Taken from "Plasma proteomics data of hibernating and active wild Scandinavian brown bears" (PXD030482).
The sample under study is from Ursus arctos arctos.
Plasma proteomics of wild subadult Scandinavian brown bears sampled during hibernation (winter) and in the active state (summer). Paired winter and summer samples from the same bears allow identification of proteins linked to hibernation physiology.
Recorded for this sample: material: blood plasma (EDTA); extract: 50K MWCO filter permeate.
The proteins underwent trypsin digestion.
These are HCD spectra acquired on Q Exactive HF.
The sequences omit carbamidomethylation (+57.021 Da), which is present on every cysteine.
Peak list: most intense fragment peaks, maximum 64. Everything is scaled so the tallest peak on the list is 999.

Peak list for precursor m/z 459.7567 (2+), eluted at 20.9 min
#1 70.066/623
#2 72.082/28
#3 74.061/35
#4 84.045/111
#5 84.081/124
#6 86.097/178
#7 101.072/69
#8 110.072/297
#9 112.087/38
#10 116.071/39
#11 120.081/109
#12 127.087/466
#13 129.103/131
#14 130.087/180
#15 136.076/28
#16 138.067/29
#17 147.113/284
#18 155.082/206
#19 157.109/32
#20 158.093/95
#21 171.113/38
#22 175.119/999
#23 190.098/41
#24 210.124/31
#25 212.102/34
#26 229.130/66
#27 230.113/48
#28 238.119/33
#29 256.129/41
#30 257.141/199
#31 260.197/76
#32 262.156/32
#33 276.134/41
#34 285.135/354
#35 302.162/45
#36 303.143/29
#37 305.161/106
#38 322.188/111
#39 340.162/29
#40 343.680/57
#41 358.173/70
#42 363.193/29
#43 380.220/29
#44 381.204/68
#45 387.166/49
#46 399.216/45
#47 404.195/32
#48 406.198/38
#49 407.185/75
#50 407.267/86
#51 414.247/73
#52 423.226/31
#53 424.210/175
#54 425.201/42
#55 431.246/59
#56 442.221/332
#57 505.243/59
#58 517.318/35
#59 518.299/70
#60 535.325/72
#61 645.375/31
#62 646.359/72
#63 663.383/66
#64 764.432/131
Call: GPTQQFIK - 99%
Modifications: none | Theoretical neutral mass: 917.4971 Da | Error: +1.9 ppm | Share of listed intensity explained: 47% | Bond coverage: 7 of 7 | Observed mass: 917.499 Da
Fragment matches:
70.066 → P immonium
74.061 → T immonium
84.045 → Q-17 immonium
84.081 → K-17 immonium
86.097 → L/I immonium
101.072 → Q immonium
120.081 → F immonium
127.087 → a_2
129.103 → y_1-18
130.087 → y_1-17
147.113 → y_1
155.082 → b_2
238.119 → b_3-18
256.129 → b_3
260.197 → y_2
340.162 → TQQ-18 internal
358.173 → TQQ internal
404.195 → QQF internal
407.267 → y_3
431.246 → y_7^2
505.243 → TQQF internal
517.318 → y_4-18
518.299 → y_4-17
535.325 → y_4
646.359 → y_5-17
663.383 → y_5
764.432 → y_6